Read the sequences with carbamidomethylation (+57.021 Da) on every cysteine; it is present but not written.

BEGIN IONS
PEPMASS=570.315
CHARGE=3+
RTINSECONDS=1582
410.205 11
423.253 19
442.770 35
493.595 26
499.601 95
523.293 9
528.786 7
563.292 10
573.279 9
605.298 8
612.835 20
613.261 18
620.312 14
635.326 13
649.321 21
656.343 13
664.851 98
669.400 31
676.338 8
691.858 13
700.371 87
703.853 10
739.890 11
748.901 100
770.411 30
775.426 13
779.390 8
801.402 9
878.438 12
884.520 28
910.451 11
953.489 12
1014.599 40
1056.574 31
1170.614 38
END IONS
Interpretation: LVPASANGDSKVFYLK
Reliability: 99%
Modified residues: none; Molecular formula: C79H125N19O23; Theoretical neutral mass: 1707.9196 Da; Bond coverage: 8 of 15; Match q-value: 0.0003
Peaks accounted for: {"423.253": "y3", "442.770": "y7^2+", "499.601": "y14^3+", "523.293": "internal-VFYL", "528.786": "y9^2+", "635.326": "b13-NH3^2+", "656.343": "y12-NH3^2+", "664.851": "y12^2+", "669.400": "y5", "691.858": "y13-NH3^2+", "700.371": "y13^2+", "739.890": "y14-H2O^2+", "748.901": "y14^2+", "884.520": "y7", "1056.574": "y9", "1170.614": "y10"}

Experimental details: The sample originates from Arabidopsis thaliana. The digest was prepared with trypsin. Spectrometer: Q Exactive.